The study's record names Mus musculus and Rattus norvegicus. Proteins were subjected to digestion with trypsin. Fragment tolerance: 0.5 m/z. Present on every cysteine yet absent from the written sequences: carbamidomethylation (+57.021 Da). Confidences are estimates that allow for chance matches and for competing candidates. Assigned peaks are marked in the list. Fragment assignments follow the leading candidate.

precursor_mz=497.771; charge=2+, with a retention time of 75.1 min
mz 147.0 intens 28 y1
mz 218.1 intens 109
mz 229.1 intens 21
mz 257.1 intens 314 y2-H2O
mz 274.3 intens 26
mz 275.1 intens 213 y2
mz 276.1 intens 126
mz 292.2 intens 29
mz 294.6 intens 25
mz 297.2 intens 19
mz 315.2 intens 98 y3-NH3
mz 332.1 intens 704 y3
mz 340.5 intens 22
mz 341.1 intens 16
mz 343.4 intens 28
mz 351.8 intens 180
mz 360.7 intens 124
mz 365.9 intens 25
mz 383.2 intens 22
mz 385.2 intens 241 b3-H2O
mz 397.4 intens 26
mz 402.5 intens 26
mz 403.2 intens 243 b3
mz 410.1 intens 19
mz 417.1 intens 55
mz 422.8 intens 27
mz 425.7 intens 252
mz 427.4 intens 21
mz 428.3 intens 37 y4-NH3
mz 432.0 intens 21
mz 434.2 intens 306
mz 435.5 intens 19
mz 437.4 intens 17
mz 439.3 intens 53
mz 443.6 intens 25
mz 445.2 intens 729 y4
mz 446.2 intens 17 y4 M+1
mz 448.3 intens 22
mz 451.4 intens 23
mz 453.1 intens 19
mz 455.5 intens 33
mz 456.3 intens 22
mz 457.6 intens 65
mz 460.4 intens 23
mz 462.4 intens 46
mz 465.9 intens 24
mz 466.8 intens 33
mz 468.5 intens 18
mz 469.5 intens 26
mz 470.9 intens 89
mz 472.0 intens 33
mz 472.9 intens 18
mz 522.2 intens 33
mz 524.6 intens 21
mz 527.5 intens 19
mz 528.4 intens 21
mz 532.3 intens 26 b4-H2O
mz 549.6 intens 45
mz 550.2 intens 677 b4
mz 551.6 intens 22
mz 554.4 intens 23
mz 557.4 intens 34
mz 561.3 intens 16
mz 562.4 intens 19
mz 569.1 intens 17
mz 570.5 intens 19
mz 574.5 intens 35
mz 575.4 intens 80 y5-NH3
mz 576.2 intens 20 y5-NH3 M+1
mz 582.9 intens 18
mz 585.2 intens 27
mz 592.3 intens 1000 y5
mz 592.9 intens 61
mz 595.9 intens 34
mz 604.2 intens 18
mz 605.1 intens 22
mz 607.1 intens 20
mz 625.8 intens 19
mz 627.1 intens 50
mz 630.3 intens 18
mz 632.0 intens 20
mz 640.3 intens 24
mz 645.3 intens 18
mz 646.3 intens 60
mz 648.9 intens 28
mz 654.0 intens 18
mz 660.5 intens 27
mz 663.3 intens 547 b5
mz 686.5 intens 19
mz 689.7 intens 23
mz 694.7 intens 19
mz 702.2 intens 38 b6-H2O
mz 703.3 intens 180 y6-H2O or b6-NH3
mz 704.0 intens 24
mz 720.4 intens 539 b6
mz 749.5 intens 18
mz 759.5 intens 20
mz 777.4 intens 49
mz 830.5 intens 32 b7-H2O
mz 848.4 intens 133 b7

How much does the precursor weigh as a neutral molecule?
993.527 Da = 2 × (m/z − 1.00728).

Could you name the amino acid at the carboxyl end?
It is lysine (K).

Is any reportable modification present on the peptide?
No.

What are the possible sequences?
  ICEFLGKK 98%

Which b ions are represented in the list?
b3, b4, b5, b6 and b7.

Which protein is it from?
Sulfotransferase (Sult2a7, A0A1B0GRF0, Mus musculus), residues 226 to 233.

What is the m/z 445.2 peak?
m/z 445.2 corresponds to y4, i.e. the last 4 residues (LGKK), charge 1+.

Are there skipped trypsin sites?
1 skipped, after K7.